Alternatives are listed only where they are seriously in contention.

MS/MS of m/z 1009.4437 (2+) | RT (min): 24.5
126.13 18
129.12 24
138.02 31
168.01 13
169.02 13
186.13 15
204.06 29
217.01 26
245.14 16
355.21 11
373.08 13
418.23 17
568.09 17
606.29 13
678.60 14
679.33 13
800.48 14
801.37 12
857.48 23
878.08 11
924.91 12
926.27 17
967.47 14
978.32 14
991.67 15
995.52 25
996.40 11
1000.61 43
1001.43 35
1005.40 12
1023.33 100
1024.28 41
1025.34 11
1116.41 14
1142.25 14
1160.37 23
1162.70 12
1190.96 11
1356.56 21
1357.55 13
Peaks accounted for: y4 (568.09), y8 (926.27), y9 +P (1023.33), y10 +H (1160.37), y12 +PV (1356.56), b2 +ES (217.01), b4 +NS (418.23), b9 (995.52), y1-H2O (129.12), y9-H2O (1005.40), b9-NH3 (978.32), parent-H2O^2 (1000.61), b9 M+1 (996.40), y9 M+1 (1024.28), y12 M+1 (1357.55)
Suggested sequence: ESNSPFPVHPGTAEC[+57.0215]C[+57.0215]TK (prob. 0.90)
PTMs: carbamidomethylation on C15 and carbamidomethylation on C16
Formula: C84H128N24O30S2
Intensity explained: 50%
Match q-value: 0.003
Observed mass: 2016.873 Da
Cleavage: one end was not made by the enzyme

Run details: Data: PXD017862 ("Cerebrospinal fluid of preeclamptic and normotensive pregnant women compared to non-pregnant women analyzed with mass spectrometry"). The sample material stems from Homo sapiens. The study asks whether pregnancy-related proteins in cerebrospinal fluid are associated with preeclampsia. CSF collected at spinal anesthesia from preeclamptic women, normotensive pregnant women and non-pregnant women was compared by label-free proteomics. Conditions of this sample: material: cerebrospinal fluid. The proteins were cleaved with trypsin. Acquisition details: instrument Orbitrap Fusion Lumos, fragmentation HCD. Fragment tolerance: 0.5 m/z.